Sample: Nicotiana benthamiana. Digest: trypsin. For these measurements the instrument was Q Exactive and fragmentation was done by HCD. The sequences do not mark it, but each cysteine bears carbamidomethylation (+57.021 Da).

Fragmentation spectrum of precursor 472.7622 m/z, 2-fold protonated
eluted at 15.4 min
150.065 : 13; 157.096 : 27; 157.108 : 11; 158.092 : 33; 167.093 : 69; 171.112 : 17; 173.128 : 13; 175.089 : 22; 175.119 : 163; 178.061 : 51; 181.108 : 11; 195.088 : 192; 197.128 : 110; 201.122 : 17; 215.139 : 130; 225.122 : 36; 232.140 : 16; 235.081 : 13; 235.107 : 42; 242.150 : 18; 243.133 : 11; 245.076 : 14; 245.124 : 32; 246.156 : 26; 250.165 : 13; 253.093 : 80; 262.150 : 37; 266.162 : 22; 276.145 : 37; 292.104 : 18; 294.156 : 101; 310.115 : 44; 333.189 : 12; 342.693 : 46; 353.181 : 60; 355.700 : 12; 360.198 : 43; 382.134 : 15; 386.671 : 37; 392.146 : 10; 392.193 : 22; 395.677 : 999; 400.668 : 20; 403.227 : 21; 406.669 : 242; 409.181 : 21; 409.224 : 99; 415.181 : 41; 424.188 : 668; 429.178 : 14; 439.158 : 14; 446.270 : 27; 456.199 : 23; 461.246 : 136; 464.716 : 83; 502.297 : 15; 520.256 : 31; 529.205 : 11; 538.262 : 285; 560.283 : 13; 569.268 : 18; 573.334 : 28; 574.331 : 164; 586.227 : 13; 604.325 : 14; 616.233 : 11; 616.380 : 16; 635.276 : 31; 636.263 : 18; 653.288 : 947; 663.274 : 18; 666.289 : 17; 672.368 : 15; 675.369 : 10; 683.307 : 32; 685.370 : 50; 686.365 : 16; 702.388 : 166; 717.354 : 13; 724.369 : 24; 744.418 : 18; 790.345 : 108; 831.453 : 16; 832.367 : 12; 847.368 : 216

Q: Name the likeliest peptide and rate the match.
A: EIQLTNAR
ID confidence: 0.99

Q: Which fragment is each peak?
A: 175.119: y1 | 246.156: y2 | 360.198: y3 | 461.246: y4 | 574.331: y5 | 702.388: y6 | 243.133: b2 | 157.108: y1-H2O | 158.092: y1-NH3 | 342.693: y6-H2O 2+ | 225.122: b2-H2O | 353.181: b3-H2O | 215.139: a2

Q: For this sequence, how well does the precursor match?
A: Calculated m/z: 472.7616; error: +1.2 ppm.